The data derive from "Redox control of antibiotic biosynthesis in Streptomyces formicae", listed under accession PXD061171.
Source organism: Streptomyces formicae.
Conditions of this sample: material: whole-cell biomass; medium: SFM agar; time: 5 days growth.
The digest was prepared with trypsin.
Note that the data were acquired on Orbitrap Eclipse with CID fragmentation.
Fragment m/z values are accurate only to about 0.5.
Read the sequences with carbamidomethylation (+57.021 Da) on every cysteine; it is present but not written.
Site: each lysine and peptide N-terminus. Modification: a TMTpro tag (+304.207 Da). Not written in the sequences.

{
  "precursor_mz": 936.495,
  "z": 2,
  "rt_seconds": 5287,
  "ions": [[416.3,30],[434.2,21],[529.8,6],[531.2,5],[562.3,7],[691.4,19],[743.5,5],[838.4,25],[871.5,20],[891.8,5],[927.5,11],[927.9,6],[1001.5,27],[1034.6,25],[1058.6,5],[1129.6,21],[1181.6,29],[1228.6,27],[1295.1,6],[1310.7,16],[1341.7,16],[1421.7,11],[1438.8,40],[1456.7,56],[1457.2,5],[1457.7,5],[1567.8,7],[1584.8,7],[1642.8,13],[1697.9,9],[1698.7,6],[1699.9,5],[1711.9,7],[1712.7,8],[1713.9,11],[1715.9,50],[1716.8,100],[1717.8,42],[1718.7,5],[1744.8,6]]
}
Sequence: EQEFYGAVLDQLR
Conf.: near certain
Monoisotopic mass: 1870.9750 Da; Explained intensity: 62%; Backbone bonds with an ion: 12 of 12; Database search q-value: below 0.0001; Residues whose order the peaks leave open: none
Annotation: y3 = 416.3; y4 = 531.2; y6 = 743.5; y8 = 871.5; y9 = 1034.6; y10 = 1181.6; y11 = 1310.7; y12 = 1438.8; b1 = 434.2; b2 = 562.3; b3 = 691.4; b4 = 838.4; b5 = 1001.5; b6 = 1058.6; b7 = 1129.6; b8 = 1228.6; b9 = 1341.7; b10 = 1456.7; b11 = 1584.8; b12 = 1697.9; y12-NH3 = 1421.7; b11-NH3 = 1567.8; precursor-H2O++ = 927.5; b12 13C = 1698.7